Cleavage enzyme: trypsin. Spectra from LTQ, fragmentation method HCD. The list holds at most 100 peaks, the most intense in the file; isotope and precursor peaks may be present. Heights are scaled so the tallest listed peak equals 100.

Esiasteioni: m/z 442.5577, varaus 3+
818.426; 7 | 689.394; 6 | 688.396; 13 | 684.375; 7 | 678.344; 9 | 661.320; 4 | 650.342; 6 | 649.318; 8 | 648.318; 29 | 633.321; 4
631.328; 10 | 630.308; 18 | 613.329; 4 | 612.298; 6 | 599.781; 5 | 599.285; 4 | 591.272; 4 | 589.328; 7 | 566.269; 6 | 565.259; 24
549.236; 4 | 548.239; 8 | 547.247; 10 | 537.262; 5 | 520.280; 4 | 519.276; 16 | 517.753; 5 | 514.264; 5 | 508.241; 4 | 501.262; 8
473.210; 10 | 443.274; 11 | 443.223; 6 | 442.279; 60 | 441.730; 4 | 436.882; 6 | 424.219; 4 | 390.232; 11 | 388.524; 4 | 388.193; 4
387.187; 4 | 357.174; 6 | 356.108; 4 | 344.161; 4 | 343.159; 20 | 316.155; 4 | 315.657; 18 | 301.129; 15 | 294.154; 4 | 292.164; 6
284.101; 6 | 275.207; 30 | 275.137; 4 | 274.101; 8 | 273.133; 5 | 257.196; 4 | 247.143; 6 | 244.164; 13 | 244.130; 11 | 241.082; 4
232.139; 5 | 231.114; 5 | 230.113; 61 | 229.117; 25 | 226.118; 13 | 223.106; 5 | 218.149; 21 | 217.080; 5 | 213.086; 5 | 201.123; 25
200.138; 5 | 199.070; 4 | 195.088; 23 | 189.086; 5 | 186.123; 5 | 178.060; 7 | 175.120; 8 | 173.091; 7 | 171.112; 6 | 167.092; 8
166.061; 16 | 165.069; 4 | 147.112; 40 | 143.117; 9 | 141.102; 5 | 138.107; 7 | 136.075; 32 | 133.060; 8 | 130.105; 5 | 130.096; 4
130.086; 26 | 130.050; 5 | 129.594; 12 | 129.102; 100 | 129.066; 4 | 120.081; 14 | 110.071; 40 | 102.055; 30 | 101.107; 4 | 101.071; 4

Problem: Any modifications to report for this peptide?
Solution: No reportable modification.

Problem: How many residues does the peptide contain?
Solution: Its length is 11 residues.

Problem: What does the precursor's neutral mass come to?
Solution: By the relation M = (m/z − 1.00728) × 3, M is 1324.651 Da.

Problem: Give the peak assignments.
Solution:
147.112: y1
275.207: y2
138.107: y2²⁺
390.232: y3
519.276: y4
648.318: y5
818.426: y7
517.753: y9²⁺
599.285: y10²⁺
292.164: b2
508.241: b4
565.259: b5
678.344: b6
129.102: y1-H2O
130.086: y1-NH3
257.196: y2-H2O
129.594: y2-NH3²⁺
501.262: y4-H2O
630.308: y5-H2O
315.657: y5-H2O²⁺
275.137: b2-NH3
547.247: b5-H2O
548.239: b5-NH3
661.320: b6-NH3
101.107: a1
537.262: a5
436.882: parent-NH3³⁺
274.101: internal SEG
387.187: internal SEGL
102.055: E immonium
136.075: Y immonium
130.096: y2-NH3²⁺ isotope
316.155: y5-H2O²⁺ isotope
520.280: y4 isotope
649.318: y5 isotope

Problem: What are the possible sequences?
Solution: KYSEGLEEDKK - high

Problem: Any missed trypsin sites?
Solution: Missed sites: 2, after K1 and K10.

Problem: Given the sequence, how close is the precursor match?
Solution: Calc. m/z 442.5576, error +0.2 ppm.